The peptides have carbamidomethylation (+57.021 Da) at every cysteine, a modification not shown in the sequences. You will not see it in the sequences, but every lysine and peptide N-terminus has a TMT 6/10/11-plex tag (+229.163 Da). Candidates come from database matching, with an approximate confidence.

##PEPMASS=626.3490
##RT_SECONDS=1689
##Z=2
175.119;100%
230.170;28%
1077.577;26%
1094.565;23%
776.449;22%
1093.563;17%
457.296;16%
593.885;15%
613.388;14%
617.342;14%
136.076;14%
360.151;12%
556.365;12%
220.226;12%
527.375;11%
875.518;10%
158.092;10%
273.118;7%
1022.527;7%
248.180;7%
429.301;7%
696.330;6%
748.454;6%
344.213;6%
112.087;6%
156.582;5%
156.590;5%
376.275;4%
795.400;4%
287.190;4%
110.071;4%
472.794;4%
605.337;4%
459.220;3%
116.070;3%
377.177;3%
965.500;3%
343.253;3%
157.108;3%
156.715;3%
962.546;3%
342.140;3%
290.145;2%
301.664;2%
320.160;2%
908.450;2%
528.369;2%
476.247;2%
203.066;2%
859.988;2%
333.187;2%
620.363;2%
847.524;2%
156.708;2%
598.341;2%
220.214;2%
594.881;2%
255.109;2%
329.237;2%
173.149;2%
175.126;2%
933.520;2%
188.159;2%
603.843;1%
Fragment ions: 175.119 (y1); 290.145 (y2); 377.177 (y3); 476.247 (y4); 320.160 (y5 2+); 696.330 (y6); 795.400 (y7); 965.500 (y9); 287.190 (b1); 344.213 (b2); 457.296 (b3); 556.365 (b4); 613.388 (b5); 776.449 (b6); 875.518 (b7); 962.546 (b8); 1077.577 (b9); 157.108 (y1-H2O); 158.092 (y1-NH3); 273.118 (y2-NH3); 360.151 (y3-NH3); 459.220 (y4-NH3); 429.301 (a3); 528.369 (a4); 748.454 (a6); 847.524 (a7); 617.342 (prec-H2O 2+); 203.066 (int SD); 112.087 (immonium R-NH3); 136.076 (immonium Y); 230.170 (whole tag)
Assignment: GGLVGYVSDR (prob. 99%)
Mods: only the fixed ones | Elemental formula: C52[13C]4H91N14[15N]O17 | Precursor error: +1.0 ppm | Bond coverage: 9 of 9 | Residues the ladder does not order: none

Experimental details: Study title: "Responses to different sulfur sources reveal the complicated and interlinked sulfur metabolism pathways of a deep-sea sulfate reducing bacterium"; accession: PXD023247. Species of origin: Oceanidesulfovibrio marinus. The sample: run type: fraction series; strain: CS1; material: cells. Peptides were generated by digestion with trypsin. Fragmentation: HCD; instrument: Q Exactive Plus.